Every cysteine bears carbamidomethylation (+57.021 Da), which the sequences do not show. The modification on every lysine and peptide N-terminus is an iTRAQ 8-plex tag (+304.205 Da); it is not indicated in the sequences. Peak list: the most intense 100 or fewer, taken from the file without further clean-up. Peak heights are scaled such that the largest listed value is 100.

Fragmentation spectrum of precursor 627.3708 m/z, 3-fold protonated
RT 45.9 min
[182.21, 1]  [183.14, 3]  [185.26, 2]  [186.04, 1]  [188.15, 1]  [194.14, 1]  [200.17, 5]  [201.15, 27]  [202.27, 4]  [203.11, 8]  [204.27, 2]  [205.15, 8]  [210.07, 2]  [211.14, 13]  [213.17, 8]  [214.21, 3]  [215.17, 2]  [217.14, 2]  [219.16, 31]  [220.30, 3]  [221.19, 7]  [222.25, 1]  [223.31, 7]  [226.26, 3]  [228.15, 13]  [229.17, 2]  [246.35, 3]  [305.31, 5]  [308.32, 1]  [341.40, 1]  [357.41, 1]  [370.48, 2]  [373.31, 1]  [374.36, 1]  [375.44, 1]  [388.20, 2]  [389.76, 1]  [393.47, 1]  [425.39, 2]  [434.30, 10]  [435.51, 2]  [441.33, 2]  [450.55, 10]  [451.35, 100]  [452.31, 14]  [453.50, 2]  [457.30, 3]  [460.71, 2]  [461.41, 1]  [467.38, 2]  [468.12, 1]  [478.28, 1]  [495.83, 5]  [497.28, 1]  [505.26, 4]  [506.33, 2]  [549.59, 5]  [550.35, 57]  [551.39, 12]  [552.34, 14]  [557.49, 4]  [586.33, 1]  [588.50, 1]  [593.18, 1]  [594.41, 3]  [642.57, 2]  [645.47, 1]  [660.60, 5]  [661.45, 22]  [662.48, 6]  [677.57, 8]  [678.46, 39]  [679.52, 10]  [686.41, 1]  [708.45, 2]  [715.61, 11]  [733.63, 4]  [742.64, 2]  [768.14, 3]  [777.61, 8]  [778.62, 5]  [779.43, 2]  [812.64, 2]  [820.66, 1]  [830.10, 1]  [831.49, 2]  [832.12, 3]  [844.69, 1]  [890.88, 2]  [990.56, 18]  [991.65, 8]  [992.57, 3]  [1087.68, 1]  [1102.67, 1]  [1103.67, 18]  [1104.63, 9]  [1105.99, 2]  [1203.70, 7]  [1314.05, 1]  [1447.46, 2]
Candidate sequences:
* EALDEQLVQVK (confidence 0.99)
Modified residues: only the fixed ones; Monoisotopic mass: 1879.0876 Da; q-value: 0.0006; Observed mass: 1879.091 Da
Interpreted peaks: 451.35 (y1) | 550.35 (y2) | 678.46 (y3) | 661.45 (y3-17) | 1103.67 (b7) | 990.56 (b6) | 552.34 (b7^2+) | 452.31 (y1 13C) | 551.39 (y2 13C) | 715.61 (b10^2+) | 679.52 (y3 13C) | 434.30 (b1) | 1104.63 (b7 13C) | 991.65 (b6 13C) | 777.61 (y4) | 662.48 (y3-17 13C) | 778.62 (y4 13C) | 495.83 (b6^2+) | 505.26 (b2) | 226.26 (y1^2+) | 506.33 (b2 13C)

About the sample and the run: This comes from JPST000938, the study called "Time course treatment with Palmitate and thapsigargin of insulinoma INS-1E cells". The sample was prepared from Rattus rattus. The sample: material: INS-1E insulinoma cells; strain: INS-1E. enzyme=trypsin. For these measurements the instrument was LTQ Orbitrap Velos and fragmentation was done by CID. Expect fragment mass errors of up to 0.5 m/z.